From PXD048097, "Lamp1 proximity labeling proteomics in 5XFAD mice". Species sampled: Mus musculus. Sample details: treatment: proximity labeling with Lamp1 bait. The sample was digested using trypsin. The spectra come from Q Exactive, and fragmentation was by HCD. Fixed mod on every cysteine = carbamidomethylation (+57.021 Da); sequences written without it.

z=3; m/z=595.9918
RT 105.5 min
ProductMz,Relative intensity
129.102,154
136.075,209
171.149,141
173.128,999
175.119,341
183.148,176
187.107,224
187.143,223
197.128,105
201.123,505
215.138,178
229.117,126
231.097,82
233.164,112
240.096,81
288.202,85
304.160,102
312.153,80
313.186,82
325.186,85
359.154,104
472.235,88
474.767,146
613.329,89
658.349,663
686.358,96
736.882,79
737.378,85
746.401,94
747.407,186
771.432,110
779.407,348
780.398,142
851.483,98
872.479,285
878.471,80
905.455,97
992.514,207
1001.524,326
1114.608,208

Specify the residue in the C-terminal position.
Residue: arginine (R).

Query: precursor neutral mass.
1784.954 Da; that is (m/z − 1.00728) times 3.

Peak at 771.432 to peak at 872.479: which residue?
Here the gap is 101.047, a match for threonine (T) with its residue mass of 101.048.

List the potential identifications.
SILTEQLETIPKEER
Confidence: secure
Other candidates: n/a

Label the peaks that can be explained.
[(173.128, "a2+"), (658.349, "y5+"), (201.123, "b2+"), (175.119, "y1+"), (1001.524, "y8+"), (872.479, "y7+"), (187.143, "internal LT-CO"), (1114.608, "y9+"), (215.138, "internal LT"), (771.432, "y6+"), (197.128, "internal LT-H2O"), (359.154, "internal TEQ"), (304.160, "y2+"), (686.358, "y11++"), (613.329, "y10-NH3++"), (472.235, "internal LTEQ"), (737.378, "y12++ isotope"), (231.097, "internal TE"), (736.882, "y12++")]

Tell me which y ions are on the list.
y1, y2, y5, y6, y7, y8, y9, y11 and y12.

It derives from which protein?
Microtubule-associated protein 2 (Map2, P20357), residues 1403 to 1417.

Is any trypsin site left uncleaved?
1 found, after K12.